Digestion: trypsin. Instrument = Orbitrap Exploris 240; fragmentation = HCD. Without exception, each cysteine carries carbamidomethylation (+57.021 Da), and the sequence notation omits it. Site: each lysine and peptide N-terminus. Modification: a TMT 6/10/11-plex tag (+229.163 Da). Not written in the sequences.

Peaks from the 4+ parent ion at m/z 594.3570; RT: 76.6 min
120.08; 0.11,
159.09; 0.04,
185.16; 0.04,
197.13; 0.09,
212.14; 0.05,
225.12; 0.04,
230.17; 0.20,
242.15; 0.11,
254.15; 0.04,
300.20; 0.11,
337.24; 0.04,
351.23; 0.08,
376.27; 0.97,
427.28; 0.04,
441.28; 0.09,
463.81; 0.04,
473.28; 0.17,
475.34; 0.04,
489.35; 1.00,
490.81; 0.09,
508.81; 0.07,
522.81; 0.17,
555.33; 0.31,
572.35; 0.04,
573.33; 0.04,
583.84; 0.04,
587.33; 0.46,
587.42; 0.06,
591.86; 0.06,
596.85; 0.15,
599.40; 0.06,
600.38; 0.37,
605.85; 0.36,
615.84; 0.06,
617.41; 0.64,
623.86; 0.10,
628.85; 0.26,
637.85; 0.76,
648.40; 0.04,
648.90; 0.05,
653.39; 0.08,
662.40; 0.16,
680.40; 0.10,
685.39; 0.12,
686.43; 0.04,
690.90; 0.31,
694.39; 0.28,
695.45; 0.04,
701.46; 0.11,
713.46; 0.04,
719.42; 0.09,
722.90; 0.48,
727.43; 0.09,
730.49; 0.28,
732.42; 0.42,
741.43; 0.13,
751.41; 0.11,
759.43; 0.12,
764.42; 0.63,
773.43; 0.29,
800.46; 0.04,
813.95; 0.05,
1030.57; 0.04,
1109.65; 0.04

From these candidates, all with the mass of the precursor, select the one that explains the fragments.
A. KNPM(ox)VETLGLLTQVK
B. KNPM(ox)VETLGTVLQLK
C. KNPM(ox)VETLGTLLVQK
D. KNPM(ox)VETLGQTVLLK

(B)
How many b and y ions does each candidate match? 10 for A, 13 for B, 10 for C and 10 for D.

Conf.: 0.99
Peak annotations:
376.27: y1
489.35: y2
617.41: y3
730.49: y4
587.42: b1
701.46: b2
351.23: b2(2+)
473.28: b4(2+)
522.81: b5(2+)
587.33: b6(2+)
637.85: b7(2+)
694.39: b8(2+)
722.90: b9(2+)
773.43: b10(2+)
599.40: y3-18
600.38: y3-17
713.46: y4-17
1109.65: b6-64
628.85: b7-18(2+)
685.39: b8-18(2+)
764.42: b10-18(2+)
813.95: b11-18(2+)
242.15: internal LQ
230.17: tag ion